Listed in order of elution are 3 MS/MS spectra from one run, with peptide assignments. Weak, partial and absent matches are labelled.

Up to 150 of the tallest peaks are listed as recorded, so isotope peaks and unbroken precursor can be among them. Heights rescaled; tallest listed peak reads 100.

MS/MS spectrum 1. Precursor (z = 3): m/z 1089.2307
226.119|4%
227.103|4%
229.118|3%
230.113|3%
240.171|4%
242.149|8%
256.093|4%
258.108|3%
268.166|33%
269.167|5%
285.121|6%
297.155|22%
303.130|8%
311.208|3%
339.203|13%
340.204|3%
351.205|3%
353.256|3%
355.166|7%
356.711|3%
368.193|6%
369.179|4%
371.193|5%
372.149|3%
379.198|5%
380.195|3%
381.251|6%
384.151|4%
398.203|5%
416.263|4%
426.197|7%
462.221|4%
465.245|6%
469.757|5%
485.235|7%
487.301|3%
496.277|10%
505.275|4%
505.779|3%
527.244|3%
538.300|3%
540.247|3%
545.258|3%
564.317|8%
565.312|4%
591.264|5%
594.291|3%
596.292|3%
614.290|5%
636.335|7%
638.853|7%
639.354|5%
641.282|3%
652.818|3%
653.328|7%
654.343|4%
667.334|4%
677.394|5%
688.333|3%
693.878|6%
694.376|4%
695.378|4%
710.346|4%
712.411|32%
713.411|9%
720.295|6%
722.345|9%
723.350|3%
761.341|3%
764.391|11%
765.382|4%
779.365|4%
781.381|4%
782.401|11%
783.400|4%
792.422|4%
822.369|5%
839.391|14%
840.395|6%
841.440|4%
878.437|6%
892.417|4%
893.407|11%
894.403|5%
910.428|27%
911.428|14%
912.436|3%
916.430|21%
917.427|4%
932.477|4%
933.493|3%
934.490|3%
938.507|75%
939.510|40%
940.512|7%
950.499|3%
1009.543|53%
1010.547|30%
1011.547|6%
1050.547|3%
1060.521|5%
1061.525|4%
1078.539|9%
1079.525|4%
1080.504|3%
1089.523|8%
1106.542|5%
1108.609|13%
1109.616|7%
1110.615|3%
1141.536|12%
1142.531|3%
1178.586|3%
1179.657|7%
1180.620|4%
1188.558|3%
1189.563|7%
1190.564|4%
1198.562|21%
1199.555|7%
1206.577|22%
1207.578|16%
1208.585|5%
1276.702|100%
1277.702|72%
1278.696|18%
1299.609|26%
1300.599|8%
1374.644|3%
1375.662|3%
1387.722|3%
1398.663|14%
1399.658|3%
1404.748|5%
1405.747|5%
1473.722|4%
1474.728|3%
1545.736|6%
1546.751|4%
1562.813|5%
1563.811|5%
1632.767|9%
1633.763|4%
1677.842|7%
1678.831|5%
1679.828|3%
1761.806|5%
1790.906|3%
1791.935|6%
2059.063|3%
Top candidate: unidentified

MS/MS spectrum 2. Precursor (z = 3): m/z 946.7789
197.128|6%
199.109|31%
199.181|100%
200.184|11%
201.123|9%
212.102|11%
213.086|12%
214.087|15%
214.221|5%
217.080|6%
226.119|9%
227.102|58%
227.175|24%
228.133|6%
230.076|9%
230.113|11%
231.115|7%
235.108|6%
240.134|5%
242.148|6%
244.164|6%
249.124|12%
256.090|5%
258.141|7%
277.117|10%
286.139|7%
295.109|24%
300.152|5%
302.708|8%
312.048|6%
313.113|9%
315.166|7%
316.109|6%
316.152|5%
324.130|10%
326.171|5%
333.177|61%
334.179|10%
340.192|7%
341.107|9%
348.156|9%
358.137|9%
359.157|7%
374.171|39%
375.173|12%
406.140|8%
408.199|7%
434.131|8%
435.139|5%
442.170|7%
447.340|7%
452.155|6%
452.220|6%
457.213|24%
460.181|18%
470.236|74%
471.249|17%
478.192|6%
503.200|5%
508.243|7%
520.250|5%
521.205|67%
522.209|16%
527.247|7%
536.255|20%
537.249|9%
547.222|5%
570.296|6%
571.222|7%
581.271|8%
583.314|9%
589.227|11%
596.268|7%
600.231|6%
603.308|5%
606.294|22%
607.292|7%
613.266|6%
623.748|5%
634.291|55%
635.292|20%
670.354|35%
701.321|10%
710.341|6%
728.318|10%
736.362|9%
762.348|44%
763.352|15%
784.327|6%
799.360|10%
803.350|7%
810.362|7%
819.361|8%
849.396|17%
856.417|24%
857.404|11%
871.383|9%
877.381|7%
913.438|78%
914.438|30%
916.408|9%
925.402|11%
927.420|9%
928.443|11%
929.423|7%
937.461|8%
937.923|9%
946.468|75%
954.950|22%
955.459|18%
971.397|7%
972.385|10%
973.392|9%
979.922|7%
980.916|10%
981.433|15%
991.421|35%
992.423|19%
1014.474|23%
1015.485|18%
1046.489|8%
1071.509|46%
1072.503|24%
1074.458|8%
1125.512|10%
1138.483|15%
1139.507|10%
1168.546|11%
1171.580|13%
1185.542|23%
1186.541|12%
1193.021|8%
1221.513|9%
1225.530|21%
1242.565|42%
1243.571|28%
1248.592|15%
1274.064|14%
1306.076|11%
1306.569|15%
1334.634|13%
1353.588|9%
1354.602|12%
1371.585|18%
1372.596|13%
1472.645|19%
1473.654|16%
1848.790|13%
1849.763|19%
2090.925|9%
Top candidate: IIPEFM[Oxidation]IQGGDFTEGNGTGGESIHGEK via the M+2 peak
Estimated confidence: very likely
Not ruled out: IIP[Oxidation]EFMIQGGDFTEGNGTGGESIHGEK via the M+2 peak, long shot
Positional isomers that this scan does not fully resolve.
Calculated mass: 2835.3021 Da | From protein: Peptidyl-prolyl cis-trans isomerase 2 (cyn-2, P52010)
Peak assignments, assuming the first: 199.18 a2, 913.44 y9, 470.24 y4, 521.21 PEFM[Oxidation] internal, 333.18 y3, 227.10 PE internal, 634.29 PEFM[Oxidation]I internal, 1071.51 y11, 762.35 PEFM[Oxidation]IQ internal, 1242.57 y13, 374.17 PEF internal, 670.35 y6, 199.11 PE-CO internal, 914.44 y9 isotope, 1243.57 y13 isotope, 1072.50 y11 isotope, 227.18 b2, 457.21 y9++, 856.42 y8, 295.11 FM[Oxidation] internal, 1014.47 y10, 1185.54 y12, 1225.53 y13-NH3, 635.29 PEFM[Oxidation]I internal isotope, 536.26 y11++, 1472.65 y15, 1015.49 y10 isotope, 1371.59 y14, 522.21 PEFM[Oxidation] internal isotope, 1473.65 y15 isotope, 763.35 PEFM[Oxidation]IQ internal isotope, 1372.60 y14 isotope, 1848.79 y19, 375.17 PEF internal isotope, 249.12 FT internal, 1354.60 y14-NH3, 1186.54 y12 isotope, 1168.55 y12-NH3, 200.18 a2 isotope, 334.18 y3 isotope, 277.12 EF internal, 324.13 HGE internal, 728.32 y15-NH3++, 1353.59 y14-H2O, 201.12 SI internal, 358.14 QGGD internal, 916.41 y19-NH3++, 583.31 y5, 230.08 GGD internal, 979.92 y20-H2O++, 810.36 y16++, 527.25 y11-H2O++, 315.17 y3-H2O, 258.14 y2-H2O, 217.08 ES internal, 452.22 y4-H2O, 242.15 IQ internal, 613.27 y13-NH3++, 316.15 y3-NH3

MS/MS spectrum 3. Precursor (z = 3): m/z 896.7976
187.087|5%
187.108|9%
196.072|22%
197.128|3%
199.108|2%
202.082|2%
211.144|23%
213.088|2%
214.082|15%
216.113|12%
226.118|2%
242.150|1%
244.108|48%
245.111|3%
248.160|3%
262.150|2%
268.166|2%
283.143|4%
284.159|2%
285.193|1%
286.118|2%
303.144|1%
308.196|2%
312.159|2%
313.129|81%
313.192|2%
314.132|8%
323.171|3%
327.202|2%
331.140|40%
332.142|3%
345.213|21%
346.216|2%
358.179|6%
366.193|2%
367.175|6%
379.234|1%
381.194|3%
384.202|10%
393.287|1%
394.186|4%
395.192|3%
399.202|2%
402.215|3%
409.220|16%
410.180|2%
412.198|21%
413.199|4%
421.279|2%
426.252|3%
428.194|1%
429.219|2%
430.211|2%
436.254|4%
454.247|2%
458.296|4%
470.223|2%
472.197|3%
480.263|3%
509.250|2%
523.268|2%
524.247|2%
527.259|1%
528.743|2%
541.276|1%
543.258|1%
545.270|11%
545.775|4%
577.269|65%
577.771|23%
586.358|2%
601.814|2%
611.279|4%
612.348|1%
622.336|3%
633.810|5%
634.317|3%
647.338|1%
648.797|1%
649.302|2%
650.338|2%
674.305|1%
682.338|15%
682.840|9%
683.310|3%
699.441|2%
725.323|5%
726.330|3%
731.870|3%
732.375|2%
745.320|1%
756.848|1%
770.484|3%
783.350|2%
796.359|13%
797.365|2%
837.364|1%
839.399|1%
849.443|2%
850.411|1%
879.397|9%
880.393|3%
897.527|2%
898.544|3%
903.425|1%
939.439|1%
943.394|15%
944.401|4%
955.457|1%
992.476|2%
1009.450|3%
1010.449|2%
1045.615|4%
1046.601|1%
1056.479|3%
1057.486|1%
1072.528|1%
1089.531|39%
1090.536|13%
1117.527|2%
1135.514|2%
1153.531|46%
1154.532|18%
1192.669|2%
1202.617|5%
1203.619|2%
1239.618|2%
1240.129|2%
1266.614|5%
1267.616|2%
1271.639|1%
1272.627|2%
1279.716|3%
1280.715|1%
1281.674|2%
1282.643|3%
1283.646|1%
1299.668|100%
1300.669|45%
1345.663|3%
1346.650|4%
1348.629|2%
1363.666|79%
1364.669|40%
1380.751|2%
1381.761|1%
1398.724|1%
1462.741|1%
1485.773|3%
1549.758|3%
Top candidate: LPPQNTGMGPEK[Carboxymethyl]TSFFQALQIPTK
Estimated confidence: long shot
Not ruled out: none
Peak assignments: 211.14 b2, 345.21 y3, 879.40 b9-NH3, 458.30 y4, 436.25 b4, 1045.62 y9, 1279.72 y11, 248.16 y2, 880.39 b9-NH3 isotope, 770.48 y7, 898.54 y8, 1380.75 y12, 346.22 y3 isotope, 586.36 y5, 699.44 y6, 308.20 b3, 1240.13 y22++ isotope, 327.20 y3-H2O, 1239.62 y22++, 1192.67 y10, 1280.72 y11 isotope, 1271.64 b23++, 839.40 b8, 1381.76 y12 isotope

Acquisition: Species in the dataset: Caenorhabditis elegans and Homo sapiens. Digested with trypsin. MS/MS on Q Exactive HF, fragmentation by HCD.